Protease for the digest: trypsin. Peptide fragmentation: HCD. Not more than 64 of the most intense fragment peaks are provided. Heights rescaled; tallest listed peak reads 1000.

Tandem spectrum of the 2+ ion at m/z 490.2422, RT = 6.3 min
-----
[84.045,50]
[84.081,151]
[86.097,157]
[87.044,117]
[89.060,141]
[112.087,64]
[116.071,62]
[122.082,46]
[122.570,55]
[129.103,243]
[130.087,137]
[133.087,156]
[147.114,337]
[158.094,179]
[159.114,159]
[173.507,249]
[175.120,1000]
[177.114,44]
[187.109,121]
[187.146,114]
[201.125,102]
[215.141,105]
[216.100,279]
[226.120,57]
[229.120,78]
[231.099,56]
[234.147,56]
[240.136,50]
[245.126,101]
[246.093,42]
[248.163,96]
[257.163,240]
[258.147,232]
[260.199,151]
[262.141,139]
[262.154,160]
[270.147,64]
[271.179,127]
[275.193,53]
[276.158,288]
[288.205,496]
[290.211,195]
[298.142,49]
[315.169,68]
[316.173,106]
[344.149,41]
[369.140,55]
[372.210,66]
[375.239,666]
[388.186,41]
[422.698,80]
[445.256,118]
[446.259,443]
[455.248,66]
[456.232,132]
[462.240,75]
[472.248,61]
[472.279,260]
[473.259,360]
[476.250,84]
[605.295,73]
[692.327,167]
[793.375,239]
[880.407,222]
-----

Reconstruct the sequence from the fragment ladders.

Precursor (2+) at m/z 490.2422: neutral mass 978.470 Da.

y ions in order from the C-terminus, measured from water plus a proton (19.018):
y1 147.114: +128.096 = K
y2 234.147: +87.033 = S
y4 476.250: +242.103 = a mass that would fit N + Q
y5 605.295: +129.045 = E
y6 692.327: +87.032 = S
y7 793.375: +101.048 = T
y8 880.407: +87.032 = S
Last y ion to whole peptide (MH+): 99.07 = V

What the steps support is VSTSE[242.103]SK; they leave the rest open.

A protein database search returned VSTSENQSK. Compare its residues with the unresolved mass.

The gap of 242.103 is NQ, calculated 242.102.
Whole peptide: calculated 978.462 Da, measured 978.470.

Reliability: 99%
Assigned peaks: 84.045 imm. E-H2O; 84.081 imm. K-NH3; 129.103 y_1-H2O; 130.087 y_1-NH3; 147.114 y_1; 159.114 a_2; 187.109 b_2; 234.147 y_2; 270.147 b_3-H2O; 388.186 y_7-H2O++; 476.250 y_4; 605.295 y_5; 692.327 y_6; 793.375 y_7; 880.407 y_8